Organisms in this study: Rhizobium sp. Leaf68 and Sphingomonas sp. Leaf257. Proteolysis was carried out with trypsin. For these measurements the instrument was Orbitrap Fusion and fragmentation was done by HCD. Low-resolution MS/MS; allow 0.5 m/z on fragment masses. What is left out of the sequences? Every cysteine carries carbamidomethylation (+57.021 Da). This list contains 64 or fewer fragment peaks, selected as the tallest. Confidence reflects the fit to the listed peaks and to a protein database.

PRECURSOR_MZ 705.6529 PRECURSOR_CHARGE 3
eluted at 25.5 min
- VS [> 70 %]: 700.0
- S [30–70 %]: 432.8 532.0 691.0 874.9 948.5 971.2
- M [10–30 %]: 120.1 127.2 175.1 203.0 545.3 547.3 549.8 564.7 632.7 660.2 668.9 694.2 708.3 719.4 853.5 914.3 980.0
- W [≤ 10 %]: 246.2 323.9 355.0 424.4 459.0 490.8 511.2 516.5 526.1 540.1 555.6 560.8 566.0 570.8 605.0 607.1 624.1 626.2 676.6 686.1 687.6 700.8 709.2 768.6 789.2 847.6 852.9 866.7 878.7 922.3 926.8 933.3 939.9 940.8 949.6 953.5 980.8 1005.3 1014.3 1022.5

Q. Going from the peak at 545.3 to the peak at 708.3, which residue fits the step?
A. The gap is 163.0, which matches tyrosine (Y), residue mass 163.1.

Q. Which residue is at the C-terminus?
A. R, that is, arginine.

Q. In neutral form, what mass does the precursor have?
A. By the relation M = (m/z − 1.00728) × 3, M is 2113.937 Da.

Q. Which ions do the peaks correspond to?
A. 120.1 is imm(F), 175.1 is y1, 203.0 is b2, 432.8 is y7++, 532.0 is y13+++, 545.3 is y5, 547.3 is y9++, 626.2 is b11++, 668.9 is y11++, 700.0 is precursor-H2O+++, 708.3 is y6, 709.2 is y6 isotope, 719.4 is y12++, 914.3 is b16++, 971.2 is b17++, 1022.5 is b9 or y17++

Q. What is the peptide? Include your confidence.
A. AMFGDRTNENDRYGQANR
Assignment confidence: 99%
Close rivals: none found

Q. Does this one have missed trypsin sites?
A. Count: 2. Location: after R6 and R12.

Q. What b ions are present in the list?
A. b2, b11, b16 and b17.

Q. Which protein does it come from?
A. DUF2171 domain-containing protein (N4G62_07690, A0ABU5LPN5, Sphingomonas sanguinis), residues 355 to 372; the same sequence is also encoded elsewhere (other genes: 1).